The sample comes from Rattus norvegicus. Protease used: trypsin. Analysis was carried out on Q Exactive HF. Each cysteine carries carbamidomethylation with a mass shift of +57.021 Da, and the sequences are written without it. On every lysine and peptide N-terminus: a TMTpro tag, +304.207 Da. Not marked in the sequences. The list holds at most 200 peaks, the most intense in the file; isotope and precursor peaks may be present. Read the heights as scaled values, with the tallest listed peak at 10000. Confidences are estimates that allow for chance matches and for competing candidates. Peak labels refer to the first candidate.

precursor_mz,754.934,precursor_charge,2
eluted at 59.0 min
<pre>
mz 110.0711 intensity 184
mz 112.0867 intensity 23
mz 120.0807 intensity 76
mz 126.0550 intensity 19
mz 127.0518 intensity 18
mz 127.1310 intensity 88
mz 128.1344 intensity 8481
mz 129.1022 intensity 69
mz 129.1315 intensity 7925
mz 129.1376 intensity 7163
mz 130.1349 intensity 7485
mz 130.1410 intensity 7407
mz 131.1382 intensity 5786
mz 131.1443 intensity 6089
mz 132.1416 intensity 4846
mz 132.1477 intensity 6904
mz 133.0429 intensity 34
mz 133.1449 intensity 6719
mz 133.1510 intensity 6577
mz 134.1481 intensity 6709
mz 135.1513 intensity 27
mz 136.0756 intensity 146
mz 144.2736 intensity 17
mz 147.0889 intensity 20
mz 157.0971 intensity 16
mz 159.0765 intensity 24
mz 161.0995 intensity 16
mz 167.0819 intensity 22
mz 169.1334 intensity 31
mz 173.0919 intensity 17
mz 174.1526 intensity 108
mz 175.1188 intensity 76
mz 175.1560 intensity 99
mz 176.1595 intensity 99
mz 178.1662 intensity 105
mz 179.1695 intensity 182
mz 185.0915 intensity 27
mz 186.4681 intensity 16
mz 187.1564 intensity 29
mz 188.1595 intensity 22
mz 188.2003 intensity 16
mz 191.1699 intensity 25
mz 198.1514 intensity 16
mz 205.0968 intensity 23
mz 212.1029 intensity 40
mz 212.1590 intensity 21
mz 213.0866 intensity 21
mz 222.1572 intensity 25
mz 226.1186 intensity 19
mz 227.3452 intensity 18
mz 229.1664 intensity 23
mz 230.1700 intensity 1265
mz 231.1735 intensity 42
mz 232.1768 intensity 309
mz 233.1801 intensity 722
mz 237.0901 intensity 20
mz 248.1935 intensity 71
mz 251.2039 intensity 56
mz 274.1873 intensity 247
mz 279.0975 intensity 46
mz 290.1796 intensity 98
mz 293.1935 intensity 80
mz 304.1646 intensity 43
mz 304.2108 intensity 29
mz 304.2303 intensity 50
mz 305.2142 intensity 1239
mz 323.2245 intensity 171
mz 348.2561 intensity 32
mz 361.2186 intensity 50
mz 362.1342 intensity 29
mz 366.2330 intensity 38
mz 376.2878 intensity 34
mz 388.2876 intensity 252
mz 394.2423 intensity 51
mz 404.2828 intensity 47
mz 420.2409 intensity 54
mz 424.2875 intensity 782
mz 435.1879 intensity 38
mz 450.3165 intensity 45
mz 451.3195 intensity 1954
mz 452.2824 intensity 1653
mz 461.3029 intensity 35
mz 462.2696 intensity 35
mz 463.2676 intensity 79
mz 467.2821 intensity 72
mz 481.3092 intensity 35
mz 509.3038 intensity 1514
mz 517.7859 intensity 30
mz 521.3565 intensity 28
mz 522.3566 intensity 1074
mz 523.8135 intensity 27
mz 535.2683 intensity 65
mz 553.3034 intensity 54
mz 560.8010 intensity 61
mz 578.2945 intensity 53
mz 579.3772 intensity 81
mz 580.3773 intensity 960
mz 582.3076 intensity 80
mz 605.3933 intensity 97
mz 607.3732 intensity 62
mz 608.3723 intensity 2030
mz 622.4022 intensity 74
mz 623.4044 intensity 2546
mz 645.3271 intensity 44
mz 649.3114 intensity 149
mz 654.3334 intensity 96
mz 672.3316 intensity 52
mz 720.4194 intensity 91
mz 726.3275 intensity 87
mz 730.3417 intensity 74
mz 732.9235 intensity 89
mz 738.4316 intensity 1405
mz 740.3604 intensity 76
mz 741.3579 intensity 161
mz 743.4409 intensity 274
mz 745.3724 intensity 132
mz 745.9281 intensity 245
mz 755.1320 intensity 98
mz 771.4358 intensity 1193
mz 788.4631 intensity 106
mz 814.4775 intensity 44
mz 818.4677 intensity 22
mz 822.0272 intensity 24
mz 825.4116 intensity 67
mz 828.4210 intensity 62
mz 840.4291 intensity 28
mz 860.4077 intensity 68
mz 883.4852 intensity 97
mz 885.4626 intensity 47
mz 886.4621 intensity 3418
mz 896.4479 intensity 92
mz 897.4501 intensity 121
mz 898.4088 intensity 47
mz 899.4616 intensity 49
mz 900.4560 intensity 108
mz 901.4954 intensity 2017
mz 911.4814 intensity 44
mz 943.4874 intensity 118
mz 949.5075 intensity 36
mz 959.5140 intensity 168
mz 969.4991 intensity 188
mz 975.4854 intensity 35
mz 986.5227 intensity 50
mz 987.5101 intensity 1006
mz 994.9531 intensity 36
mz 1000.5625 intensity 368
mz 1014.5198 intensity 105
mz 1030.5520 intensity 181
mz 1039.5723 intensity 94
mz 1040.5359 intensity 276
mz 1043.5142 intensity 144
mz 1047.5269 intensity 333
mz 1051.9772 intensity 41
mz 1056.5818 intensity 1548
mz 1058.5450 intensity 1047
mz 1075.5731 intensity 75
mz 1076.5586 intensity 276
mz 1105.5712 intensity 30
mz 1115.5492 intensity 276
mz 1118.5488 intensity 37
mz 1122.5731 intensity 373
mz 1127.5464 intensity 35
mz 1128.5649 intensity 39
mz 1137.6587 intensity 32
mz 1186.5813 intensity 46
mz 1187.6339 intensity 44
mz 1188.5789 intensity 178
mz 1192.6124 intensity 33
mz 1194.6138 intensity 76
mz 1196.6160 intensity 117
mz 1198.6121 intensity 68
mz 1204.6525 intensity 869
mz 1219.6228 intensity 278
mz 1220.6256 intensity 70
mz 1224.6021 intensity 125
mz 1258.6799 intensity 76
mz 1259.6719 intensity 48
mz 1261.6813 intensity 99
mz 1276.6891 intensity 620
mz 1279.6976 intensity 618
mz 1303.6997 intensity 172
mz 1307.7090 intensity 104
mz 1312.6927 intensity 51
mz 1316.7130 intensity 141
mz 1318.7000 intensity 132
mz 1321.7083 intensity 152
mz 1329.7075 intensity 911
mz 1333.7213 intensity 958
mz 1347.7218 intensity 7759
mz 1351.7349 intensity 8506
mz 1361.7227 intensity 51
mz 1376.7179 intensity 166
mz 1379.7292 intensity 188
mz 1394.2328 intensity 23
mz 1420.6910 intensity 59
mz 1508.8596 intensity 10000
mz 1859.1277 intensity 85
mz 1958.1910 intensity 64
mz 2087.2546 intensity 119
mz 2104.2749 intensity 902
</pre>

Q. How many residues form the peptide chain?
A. Number of residues: 8.

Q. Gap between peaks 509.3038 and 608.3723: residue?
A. Between the peaks lies a gap of 99.0685, matching valine (V), for which the residue mass is 99.0684.

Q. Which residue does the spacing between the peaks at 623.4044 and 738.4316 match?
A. The peaks are 115.0272 apart, matching aspartate (D) with residue mass 115.0269.

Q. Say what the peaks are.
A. F immonium (120.0807), tag reporter (127.1310), tag reporter (128.1344), tag reporter (129.1315), tag reporter (129.1376), tag reporter (130.1349), tag reporter (130.1410), tag reporter (131.1382), tag reporter (131.1443), tag reporter (132.1416), tag reporter (132.1477), tag reporter (133.1449), tag reporter (133.1510), tag reporter (134.1481), tag reporter (135.1513), Y immonium (136.0756), tag ion (305.2142), a1+ (424.2875), internal-GVYD (435.1879), y1+ (451.3195), b1+ (452.2824), a2+ (481.3092), b2+ (509.3038), y2+ (522.3566), a3+ (580.3773), y3-H2O+ (605.3933), b3+ (608.3723), y3+ (623.4044), y4-H2O+ (720.4194), y4+ (738.4316), a4+ (743.4409), precursor-H2O++ (745.9281), b4+ (771.4358), y5-H2O+ (883.4852), b5+ (886.4621), y5+ (901.4954), a6+ (959.5140), b6-H2O+ (969.4991), b6+ (987.5101), y6+ (1000.5625), a7+ (1030.5520), y7-H2O+ (1039.5723), b7-H2O+ (1040.5359), b7+ (1058.5450), precursor+ (1508.8596)

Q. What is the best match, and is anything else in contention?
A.
1. FGVYDTAK 0.99